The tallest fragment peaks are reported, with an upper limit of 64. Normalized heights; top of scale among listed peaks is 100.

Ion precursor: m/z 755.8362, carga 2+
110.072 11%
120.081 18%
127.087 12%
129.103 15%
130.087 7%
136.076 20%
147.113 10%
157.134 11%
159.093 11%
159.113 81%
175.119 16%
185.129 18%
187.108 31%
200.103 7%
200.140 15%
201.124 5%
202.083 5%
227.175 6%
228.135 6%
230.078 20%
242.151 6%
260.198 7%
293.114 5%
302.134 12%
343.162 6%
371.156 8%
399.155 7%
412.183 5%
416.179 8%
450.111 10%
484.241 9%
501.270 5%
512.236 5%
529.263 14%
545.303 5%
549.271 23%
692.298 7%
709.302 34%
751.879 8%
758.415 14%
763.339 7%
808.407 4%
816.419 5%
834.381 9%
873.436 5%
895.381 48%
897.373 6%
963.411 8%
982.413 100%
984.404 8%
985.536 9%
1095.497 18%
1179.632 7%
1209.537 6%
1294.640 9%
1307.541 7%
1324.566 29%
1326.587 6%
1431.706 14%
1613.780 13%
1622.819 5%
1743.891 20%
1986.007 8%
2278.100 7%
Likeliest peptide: SVDNLSWC[Carbamidomethyl]C[Carbamidomethyl]ELK
Confidence: 0.99
Elemental formula: C63H99N17O22S2
Calculated mass: 1509.6592 Da
Precursor error: -0.9 ppm
Bond coverage: 9 of 11
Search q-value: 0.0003
Measured neutral mass: 1509.658 Da
Order not fixed by the main ion series: S1-V2, C9-E10
Peak labels: 129.103 -> y1-H2O, 130.087 -> y1-NH3, 147.113 -> y1, 159.093 -> W immonium, 159.113 -> a2, 187.108 -> b2, 200.140 -> NL-CO internal, 201.124 -> LS internal, 202.083 -> DN-CO internal, 228.135 -> NL internal, 230.078 -> DN internal, 260.198 -> y2, 302.134 -> b3, 343.162 -> DNL internal, 399.155 -> b4-NH3, 416.179 -> b4, 450.111 -> C[Carbamidomethyl]C[Carbamidomethyl]E internal, 501.270 -> a5, 512.236 -> b5-NH3, 529.263 -> b5, 549.271 -> y4, 709.302 -> y5, 895.381 -> y6, 982.413 -> y7, 1095.497 -> y8, 1209.537 -> y9, 1307.541 -> y10-NH3, 1324.566 -> y10

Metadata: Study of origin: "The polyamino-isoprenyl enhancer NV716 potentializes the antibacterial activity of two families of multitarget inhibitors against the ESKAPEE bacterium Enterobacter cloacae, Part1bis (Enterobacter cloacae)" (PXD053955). Material from Enterobacter cloacae was analysed. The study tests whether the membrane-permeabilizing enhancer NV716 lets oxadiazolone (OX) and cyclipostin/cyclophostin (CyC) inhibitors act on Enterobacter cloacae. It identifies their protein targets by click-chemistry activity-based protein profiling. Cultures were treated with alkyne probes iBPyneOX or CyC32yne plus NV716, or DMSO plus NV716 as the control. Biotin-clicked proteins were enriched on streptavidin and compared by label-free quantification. Recorded for this sample: strain: ATCC 23355; material: cell lysate; extract: streptavidin enrichment of click-labelled proteins. Cleavage enzyme: trypsin. MS instrument: Q Exactive Plus. Fragments with a clear isotope pattern were recalculated as singly charged ions.